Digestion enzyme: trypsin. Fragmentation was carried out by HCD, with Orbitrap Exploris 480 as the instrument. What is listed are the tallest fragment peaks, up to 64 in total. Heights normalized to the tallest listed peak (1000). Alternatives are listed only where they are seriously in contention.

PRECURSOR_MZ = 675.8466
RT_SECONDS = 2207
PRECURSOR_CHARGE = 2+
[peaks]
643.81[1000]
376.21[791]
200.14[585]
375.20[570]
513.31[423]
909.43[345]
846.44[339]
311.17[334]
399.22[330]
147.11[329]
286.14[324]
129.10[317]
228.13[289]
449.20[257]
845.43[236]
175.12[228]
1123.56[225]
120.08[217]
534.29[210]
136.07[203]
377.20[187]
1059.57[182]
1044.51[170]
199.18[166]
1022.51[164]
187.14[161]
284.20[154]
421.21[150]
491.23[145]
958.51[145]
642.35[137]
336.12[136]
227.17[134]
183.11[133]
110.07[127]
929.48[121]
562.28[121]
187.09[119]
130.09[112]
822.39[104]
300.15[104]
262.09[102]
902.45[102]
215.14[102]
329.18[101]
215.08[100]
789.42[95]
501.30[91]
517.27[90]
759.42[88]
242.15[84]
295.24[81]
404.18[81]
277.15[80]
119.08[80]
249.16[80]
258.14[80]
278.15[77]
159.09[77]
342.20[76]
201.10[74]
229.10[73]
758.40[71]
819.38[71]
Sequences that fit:
1. NLTISSSM(ox)GPSIK [confident]
Modifications: oxidation on M8; Molecular formula: C56H99N15O21S; Theoretical neutral mass: 1349.6861 Da; Mass error: -5.5 ppm; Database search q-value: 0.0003; Neutral mass: 1349.679 Da
Fragment ions:
129.10 → y1-H2O
130.09 → y1-NH3
147.11 → y1
200.14 → a2
228.13 → b2
311.17 → b3-H2O
329.18 → b3
501.30 → y5
562.28 → y11++
758.40 → y8-CH4SO
822.39 → y8
845.43 → y9-CH4SO
909.43 → y9
958.51 → y10-CH4SO
1022.51 → y10
1059.57 → y11-CH4SO
1123.56 → y11